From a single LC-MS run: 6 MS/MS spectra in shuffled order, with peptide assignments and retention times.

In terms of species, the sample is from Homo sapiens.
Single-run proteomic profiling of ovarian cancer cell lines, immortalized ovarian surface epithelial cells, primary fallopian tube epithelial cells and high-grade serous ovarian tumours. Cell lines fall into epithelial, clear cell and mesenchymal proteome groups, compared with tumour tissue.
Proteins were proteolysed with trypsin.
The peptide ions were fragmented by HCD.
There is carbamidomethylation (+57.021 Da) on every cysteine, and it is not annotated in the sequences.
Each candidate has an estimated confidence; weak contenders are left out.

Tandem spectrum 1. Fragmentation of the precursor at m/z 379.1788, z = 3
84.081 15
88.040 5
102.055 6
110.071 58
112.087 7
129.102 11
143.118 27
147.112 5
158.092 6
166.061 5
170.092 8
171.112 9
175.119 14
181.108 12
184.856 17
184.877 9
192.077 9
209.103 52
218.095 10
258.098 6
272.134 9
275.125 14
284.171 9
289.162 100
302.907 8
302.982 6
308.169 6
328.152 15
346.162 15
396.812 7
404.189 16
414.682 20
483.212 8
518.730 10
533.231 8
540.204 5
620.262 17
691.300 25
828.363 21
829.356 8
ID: VAHHASEN[Deamidated]NR
Reliability: very high
Next best: none found
Fragment annotation: 289.162 y2, 110.071 H immonium, 209.103 internal-AH, 143.118 a2, 691.300 y6, 828.363 y7, 414.682 y7(2+), 620.262 y5, 404.189 y3, 346.162 internal-AHH, 175.119 y1, 275.125 internal-HH, 181.108 internal-AH-CO, 518.730 y9(2+), 171.112 b2, 272.134 y2-NH3, 483.212 y8(2+), 829.356 b8-H2O, 533.231 y4, 112.087 R-NH3 immonium, 102.055 E immonium, 308.169 b3, 158.092 y1-NH3
Recorded at 8.9 min

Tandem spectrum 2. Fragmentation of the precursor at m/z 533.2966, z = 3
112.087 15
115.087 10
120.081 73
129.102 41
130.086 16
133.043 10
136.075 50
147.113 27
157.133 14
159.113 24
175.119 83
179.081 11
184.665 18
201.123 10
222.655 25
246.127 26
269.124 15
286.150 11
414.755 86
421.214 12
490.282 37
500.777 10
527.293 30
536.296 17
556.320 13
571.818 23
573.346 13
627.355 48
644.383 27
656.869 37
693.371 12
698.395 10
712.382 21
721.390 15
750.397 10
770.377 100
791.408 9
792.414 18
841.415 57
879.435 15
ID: ERGLAAGDAIAEIRR
Reliability: very high
Next best: none found
Fragment annotation: 770.377 b8, 414.755 y7(2+), 175.119 y1, 841.415 b9, 627.355 y5-NH3, 490.282 y14(3+), 656.869 y13(2+), 527.293 b5, 644.383 y5, 222.655 y3(2+), 571.818 y11(2+), 712.382 b14(2+), 536.296 y10(2+), 112.087 R-NH3 immonium, 269.124 b2-NH3, 556.320 y4-NH3, 573.346 y4, 421.214 b9(2+), 286.150 b2, 500.777 y9(2+)
Recorded at 102.2 min

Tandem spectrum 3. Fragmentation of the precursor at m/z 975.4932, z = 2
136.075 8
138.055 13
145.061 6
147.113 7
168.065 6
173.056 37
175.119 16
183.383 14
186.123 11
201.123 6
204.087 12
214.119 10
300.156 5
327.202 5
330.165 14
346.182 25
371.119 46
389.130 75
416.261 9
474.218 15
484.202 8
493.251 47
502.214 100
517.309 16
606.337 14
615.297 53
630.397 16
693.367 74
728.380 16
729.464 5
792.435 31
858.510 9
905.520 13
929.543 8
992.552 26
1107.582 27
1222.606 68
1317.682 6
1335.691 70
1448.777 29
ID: [Carbamyl]-ETDLLLDDSLVSIFGNR
Reliability: very high
Next best: none found
Fragment annotation: 502.214 b4, 389.130 b3, 693.367 y6, 1335.691 y12, 1222.606 y11, 615.297 b5, 493.251 y4, 371.119 b3-H2O, 173.056 b1, 792.435 y7, 1448.777 y13, 1107.582 y10, 992.552 y9, 346.182 y3, 175.119 y1, 728.380 b6, 474.218 a4, 606.337 y5, 330.165 internal-TDL, 905.520 y8, 484.202 b4-H2O, 145.061 a1, 1317.682 y12-H2O, 201.123 internal-SL
Recorded at 248.7 min

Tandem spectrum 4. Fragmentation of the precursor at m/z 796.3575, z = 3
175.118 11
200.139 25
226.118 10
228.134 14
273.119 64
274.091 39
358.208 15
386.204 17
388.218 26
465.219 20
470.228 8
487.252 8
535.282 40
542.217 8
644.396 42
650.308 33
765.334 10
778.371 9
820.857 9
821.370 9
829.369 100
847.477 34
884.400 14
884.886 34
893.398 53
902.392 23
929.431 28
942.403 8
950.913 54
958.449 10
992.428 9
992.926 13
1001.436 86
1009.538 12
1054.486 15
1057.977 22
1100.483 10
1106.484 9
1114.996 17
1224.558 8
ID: SANLTDQPSWNRDHDDTASTR
Reliability: very high
Next best: none found
Fragment annotation: 829.369 y14(2+), 1001.436 y17(2+), 273.119 b3, 950.913 y16(2+), 893.398 y15(2+), 535.282 y5, 884.886 y15-NH3(2+), 650.308 y6, 200.139 internal-NL-CO, 902.392 y8, 1057.977 y18(2+), 386.204 b4, 1114.996 y19(2+), 358.208 a4, 228.134 internal-NL, 992.926 y17-NH3(2+), 175.118 y1, 226.118 internal-QP, 765.334 y7, 820.857 y14-NH3(2+), 992.428 y17-H2O(2+), 1106.484 y19-NH3(2+), 487.252 b5, 470.228 b5-NH3, 942.403 y16-NH3(2+)
Recorded at 73.2 min

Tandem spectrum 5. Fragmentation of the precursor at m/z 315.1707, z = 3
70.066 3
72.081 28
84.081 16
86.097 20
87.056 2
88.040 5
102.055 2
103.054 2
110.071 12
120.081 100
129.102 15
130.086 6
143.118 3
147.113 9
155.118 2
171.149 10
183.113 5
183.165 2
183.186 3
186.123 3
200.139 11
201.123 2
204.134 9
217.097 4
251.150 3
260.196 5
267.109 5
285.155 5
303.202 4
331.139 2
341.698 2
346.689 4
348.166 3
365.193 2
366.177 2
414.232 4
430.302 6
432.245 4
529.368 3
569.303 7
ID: FNLHEVGK
Reliability: very high
Next best: none found
Fragment annotation: 120.081 F immonium, 72.081 V immonium, 86.097 L/I immonium, 84.081 K-NH3 immonium, 129.102 y1-H2O, 110.071 H immonium, 147.113 y1, 204.134 y2, 569.303 y5, 130.086 y1-NH3, 267.109 internal-HE, 285.155 y5(2+), 432.245 y4, 303.202 y3, 414.232 y4-H2O, 348.166 internal-HEV-H2O, 186.123 y2-H2O, 251.150 internal-LH, 341.698 y6(2+), 366.177 internal-HEV, 102.055 E immonium, 87.056 N immonium, 365.193 internal-NLH
Recorded at 70.6 min

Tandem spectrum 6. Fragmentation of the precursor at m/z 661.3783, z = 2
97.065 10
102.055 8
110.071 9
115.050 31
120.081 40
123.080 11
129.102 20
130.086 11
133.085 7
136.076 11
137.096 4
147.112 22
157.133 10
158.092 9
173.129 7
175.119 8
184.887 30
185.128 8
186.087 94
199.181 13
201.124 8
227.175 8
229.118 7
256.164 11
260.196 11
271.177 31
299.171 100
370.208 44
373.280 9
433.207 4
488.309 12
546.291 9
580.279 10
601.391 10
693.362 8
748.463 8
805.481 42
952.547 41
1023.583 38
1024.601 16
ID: [Carbamyl]-AALAFGFLDLLK
Reliability: very high
Next best: none found
Fragment annotation: 299.171 b3, 186.087 b2, 370.208 b4, 805.481 y7, 952.547 y8, 120.081 F immonium, 1023.583 y9, 115.050 b1, 271.177 a3, 147.112 y1, 129.102 y1-H2O, 199.181 internal-LL-CO, 488.309 y4, 130.086 y1-NH3, 260.196 y2, 256.164 internal-ALA, 157.133 internal-AL-CO, 601.391 y5, 373.280 y3, 158.092 a2, 201.124 internal-LD-CO, 227.175 internal-LL, 185.128 internal-AL, 748.463 y6, 229.118 internal-LD, 433.207 internal-GFLD
Recorded at 255.1 min